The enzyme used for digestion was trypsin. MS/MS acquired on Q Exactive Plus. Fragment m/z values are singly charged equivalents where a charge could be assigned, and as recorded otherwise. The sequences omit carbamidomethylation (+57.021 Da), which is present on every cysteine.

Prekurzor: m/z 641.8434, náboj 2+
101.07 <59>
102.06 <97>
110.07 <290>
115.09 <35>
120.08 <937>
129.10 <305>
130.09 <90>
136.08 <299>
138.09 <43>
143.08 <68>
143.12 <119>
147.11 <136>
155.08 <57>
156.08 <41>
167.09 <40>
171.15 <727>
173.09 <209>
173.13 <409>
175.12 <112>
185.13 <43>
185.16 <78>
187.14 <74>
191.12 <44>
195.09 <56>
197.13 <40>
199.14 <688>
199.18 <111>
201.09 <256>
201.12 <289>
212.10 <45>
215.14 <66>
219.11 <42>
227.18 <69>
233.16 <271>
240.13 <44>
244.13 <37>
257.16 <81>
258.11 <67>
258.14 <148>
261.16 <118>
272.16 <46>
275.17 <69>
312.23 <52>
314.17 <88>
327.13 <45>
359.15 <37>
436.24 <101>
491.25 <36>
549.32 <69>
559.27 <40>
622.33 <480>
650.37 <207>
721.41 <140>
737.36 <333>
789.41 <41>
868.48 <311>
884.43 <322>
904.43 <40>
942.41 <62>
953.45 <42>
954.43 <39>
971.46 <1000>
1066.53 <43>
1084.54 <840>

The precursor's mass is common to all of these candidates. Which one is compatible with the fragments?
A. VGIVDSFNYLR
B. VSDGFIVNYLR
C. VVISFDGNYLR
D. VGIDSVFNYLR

C
b and y ions with a match: 1 for A, 2 for B, 8 for C and 1 for D.

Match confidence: near certain
Assigned peaks: {"imm F": 120.08, "imm Y": 136.08, "a2": 171.15, "IS-CO internal": 173.13, "y1": 175.12, "b2": 199.14, "IS internal": 201.12, "b3": 312.23, "y5": 622.33, "y6": 737.36, "y7": 884.43, "y8-H2O": 953.45, "y8-NH3": 954.43, "y8": 971.46, "y9-H2O": 1066.53, "y9": 1084.54}